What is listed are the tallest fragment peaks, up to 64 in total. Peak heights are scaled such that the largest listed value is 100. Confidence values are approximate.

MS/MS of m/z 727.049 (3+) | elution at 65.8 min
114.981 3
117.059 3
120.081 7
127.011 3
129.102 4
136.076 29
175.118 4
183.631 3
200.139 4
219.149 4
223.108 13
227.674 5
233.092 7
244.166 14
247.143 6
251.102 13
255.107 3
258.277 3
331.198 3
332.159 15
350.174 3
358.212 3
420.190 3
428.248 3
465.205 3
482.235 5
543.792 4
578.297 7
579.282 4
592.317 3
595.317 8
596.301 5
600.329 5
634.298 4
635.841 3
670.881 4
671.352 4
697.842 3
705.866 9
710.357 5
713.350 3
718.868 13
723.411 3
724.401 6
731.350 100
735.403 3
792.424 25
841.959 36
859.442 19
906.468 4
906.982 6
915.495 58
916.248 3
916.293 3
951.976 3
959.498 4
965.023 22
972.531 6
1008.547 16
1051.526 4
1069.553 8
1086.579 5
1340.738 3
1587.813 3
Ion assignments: 244.17 [y2]; 331.20 [y3]; 1340.74 [y12]; 670.88 [y12++]; 735.40 [y13++]; 792.42 [y14++]; 841.96 [y15++]; 915.50 [y16++]; 965.02 [y17++]; 1008.55 [y18++]; 251.10 [b2]; 350.17 [b3]; 596.30 [b5]; 710.36 [b6]; 129.10 [y1-H2O]; 906.98 [y16-NH3++]; 233.09 [b2-H2O]; 332.16 [b3-H2O]; 578.30 [b5-H2O]; 959.50 [b17-H2O++]; 223.11 [a2]; 219.15 [internal VF-CO]; 247.14 [internal VF]; 120.08 [immonium F]; 136.08 [immonium Y]
Possible sequences:
1. YSVFVNELSLRPISNESPK	confident
Bond coverage: 9 of 18 | Protein match: Conserved oligomeric Golgi complex subunit 2 (COG2, Q14746) | Protein positions: 454-472 | Residues whose order the peaks leave open: L8-E16, P18-K19

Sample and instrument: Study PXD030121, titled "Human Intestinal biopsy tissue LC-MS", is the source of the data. The biological source of the sample is Homo sapiens. Proteomic analysis of colon biopsy tissue from ulcerative colitis patients, comparing responders and non-responders to infliximab, and severe versus mild disease without infliximab history. The aim is to identify candidate drug targets and predictors of non-response to infliximab. Recorded for this sample: material: colon biopsy tissue; clinical group: severe ulcerative colitis; treatment: none (no infliximab history). The peptides come from proteins digested with trypsin. MS/MS on Orbitrap Exploris 480, fragmentation by HCD.